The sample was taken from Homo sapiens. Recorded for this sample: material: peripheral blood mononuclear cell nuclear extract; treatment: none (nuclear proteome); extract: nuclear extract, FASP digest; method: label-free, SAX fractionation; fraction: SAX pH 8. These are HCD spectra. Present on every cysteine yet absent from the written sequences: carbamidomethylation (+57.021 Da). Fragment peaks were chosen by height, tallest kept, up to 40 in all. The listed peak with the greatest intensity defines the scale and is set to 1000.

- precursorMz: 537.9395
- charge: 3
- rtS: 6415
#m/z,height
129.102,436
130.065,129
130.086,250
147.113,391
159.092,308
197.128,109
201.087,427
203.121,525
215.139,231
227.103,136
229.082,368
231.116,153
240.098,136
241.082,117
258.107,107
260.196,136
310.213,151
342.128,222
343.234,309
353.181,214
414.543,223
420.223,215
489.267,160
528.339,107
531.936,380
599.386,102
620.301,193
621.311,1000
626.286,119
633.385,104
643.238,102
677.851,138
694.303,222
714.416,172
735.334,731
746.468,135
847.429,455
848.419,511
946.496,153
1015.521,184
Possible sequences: {"QELPEDWDKQPVK": "very high, 99%"}
Chemical formula: C72H110N18O24
Matched intensity: 52%
From protein: Protein disulfide-isomerase (P4HB, P07237)
Protein positions: 358-370
Organism: Homo sapiens
Residues the ladder does not order: Q1-E2, P4-E5, D6-W7, K9-Q10, P11-V12
Peaks accounted for: 621.31 -> y10++ | 129.10 -> y1-H2O | 147.11 -> y1 | 531.94 -> parent-H2O+++ | 343.23 -> y3 | 159.09 -> imm W | 130.09 -> y1-NH3 | 414.54 -> y10+++ | 342.13 -> internal PED | 694.30 -> b6-H2O | 353.18 -> b3-H2O | 1015.52 -> y8 | 714.42 -> y6 | 677.85 -> y11++ | 227.10 -> internal PE | 240.10 -> b2-H2O | 626.29 -> b10-H2O++ | 241.08 -> b2-NH3 | 197.13 -> internal PV | 258.11 -> b2 | 599.39 -> y5 | 643.24 -> internal PEDWD